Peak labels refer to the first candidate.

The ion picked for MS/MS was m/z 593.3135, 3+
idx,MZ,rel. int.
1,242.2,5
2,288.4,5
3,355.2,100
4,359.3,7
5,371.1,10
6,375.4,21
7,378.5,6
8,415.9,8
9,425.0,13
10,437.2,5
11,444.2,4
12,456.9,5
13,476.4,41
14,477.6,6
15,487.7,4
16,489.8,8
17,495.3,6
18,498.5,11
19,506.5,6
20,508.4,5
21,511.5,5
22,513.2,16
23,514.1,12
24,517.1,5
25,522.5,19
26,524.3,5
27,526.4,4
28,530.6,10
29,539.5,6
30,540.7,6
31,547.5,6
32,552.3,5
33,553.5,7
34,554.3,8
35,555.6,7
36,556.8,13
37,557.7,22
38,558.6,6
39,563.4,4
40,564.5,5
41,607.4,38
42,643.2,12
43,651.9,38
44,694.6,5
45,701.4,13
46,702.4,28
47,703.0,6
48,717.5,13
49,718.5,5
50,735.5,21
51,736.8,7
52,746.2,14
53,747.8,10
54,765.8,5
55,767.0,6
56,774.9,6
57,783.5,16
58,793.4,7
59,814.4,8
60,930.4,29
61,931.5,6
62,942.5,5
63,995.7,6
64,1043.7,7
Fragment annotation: y_2 +LR = 288.4 | y_3 +S = 375.4 | y_4 +T = 476.4 | y_5 +M = 607.4 | y_6 +Q = 735.5 | y_7²⁺ +L = 425.0 | y_8 +F = 995.7 | y_8²⁺ = 498.5 | b_7 = 783.5 | b_8 +F = 930.4 | b_9 +L = 1043.7 | b_9²⁺ = 522.5 | b_11²⁺ +QM = 651.9 | b_12²⁺ +T = 702.4 | b_13²⁺ +S = 746.2 | y_7-H2O²⁺ = 415.9 | b_11-H2O²⁺ = 643.2 | y_6-H2O or y_12-H2O²⁺ = 717.5 | b_8 M+1 = 931.5
Proposed sequence: DNPKNTLFLQMTSLR
How sure: likely
Next best: DNPKNTLFLQMTSIR, long shot
Leucine and isoleucine cannot be told apart here.
Measured neutral mass: 1776.919 Da

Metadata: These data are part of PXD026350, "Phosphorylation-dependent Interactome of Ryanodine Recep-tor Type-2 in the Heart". The sample was sourced from Mus musculus. Experimental condition: material: heart ventricle lysate; treatment: IgG isotype control antibody. Proteins were subjected to digestion with trypsin. Instrument and fragmentation method: LTQ Orbitrap Discovery, CID. MS2 resolution: low (0.5 m/z tolerance).